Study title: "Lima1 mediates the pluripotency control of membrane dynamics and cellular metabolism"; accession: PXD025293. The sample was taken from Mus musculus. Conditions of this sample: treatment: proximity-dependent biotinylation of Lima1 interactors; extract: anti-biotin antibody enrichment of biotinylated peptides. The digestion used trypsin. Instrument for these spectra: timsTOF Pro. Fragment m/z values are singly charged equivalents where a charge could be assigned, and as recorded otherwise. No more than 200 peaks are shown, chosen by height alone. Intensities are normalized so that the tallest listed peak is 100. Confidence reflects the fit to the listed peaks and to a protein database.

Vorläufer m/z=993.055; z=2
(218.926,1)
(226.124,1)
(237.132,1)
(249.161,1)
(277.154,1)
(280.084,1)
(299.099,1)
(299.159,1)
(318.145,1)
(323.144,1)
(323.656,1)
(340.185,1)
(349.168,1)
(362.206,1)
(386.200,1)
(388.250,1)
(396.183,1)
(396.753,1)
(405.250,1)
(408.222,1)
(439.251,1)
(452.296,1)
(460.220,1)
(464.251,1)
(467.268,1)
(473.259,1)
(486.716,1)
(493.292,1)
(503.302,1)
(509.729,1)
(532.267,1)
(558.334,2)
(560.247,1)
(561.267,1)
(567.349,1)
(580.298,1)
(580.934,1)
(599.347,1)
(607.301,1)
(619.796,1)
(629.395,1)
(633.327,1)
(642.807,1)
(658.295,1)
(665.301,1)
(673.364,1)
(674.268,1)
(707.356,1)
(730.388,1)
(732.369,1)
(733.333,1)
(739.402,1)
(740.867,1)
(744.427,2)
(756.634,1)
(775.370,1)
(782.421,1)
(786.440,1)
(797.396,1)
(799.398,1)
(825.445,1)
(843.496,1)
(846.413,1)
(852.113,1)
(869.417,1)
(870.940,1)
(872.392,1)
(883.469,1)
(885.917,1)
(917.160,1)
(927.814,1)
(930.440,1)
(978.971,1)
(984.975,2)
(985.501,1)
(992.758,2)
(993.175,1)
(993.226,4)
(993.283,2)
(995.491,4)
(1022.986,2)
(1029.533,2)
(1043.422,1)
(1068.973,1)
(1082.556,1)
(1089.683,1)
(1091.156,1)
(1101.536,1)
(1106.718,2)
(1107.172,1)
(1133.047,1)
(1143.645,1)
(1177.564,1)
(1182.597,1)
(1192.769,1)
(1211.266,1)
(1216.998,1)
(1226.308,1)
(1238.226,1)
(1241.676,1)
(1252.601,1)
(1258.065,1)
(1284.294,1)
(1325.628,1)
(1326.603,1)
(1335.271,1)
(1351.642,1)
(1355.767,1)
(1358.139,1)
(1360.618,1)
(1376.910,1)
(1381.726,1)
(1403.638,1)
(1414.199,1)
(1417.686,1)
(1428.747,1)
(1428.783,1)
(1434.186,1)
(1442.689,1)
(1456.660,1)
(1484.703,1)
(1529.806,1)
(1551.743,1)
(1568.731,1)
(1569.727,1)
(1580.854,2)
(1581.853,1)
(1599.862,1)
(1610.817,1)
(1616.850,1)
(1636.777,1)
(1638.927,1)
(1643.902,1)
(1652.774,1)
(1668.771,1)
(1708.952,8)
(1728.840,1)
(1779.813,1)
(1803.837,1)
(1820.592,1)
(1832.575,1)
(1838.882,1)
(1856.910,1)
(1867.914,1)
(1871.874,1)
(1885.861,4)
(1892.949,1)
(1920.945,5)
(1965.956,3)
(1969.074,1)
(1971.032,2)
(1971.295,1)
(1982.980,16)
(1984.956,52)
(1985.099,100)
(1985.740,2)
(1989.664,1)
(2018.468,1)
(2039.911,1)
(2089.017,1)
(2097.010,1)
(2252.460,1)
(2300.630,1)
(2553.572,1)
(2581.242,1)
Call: LYKPEIVINELDVQVGR
Certainty: high, 90%
PTMs: none | Elemental formula: C90H149N23O27 | Calculated mass: 1984.0993 Da | Intensity explained: 41% | Bond coverage: 8 of 16 | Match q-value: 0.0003 | Source protein: Midasin (Mdn1, A2ANY6) | Location: 611-627 | Measured neutral mass: 1984.095 Da | Order not fixed by the main ion series: L1-Y2, P4-I6, N9-E10, V13-R17
Marked peaks: 249.161 [a(2)] | 277.154 [b(2)] | 405.250 [b(3)] | 558.334 [y(5)] | 673.364 [y(6)] | 744.427 [b(6)] | 782.421 [y(14)-NH3^2+] | 786.440 [y(7)] | 843.496 [b(7)] | 1029.533 [y(9)] | 1241.676 [y(11)] | 1580.854 [y(14)] | 1581.853 [y(14) M+1] | 1708.952 [y(15)] | 1985.099 [p]